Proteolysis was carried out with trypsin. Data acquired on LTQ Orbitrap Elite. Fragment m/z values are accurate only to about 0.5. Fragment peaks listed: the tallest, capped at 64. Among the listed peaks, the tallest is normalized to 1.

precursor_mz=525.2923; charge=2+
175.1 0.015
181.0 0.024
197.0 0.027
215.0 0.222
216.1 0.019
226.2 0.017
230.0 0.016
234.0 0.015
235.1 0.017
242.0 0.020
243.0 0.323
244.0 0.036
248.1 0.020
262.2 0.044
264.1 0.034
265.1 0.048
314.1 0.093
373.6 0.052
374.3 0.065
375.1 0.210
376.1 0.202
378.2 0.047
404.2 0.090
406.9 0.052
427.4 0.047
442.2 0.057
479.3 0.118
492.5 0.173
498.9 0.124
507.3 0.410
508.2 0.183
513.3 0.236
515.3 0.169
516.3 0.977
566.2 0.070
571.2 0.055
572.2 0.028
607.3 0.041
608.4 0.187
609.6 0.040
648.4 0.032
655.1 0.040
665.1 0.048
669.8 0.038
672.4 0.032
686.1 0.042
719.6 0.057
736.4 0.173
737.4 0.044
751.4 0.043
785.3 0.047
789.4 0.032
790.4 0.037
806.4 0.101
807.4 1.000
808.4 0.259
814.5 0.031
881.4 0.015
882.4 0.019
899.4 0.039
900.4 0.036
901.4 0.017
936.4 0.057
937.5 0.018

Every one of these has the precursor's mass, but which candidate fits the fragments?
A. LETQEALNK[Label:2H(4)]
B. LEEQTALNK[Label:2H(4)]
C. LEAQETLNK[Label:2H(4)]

Answer: C

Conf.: firm, 99%
Assigned peaks: 265.1 (y2); 378.2 (y3); 479.3 (y4); 608.4 (y5); 736.4 (y6); 807.4 (y7); 404.2 (y7^2); 936.4 (y8); 243.0 (b2); 314.1 (b3); 442.2 (b4); 571.2 (b5); 672.4 (b6); 785.3 (b7); 899.4 (b8); 248.1 (y2-NH3); 789.4 (y7-H2O); 790.4 (y7-NH3); 881.4 (b8-H2O); 882.4 (b8-NH3); 215.0 (a2); 516.3 (p-H2O^2); 572.2 (b5 13C); 737.4 (y6 13C); 808.4 (y7 13C); 937.5 (y8 13C)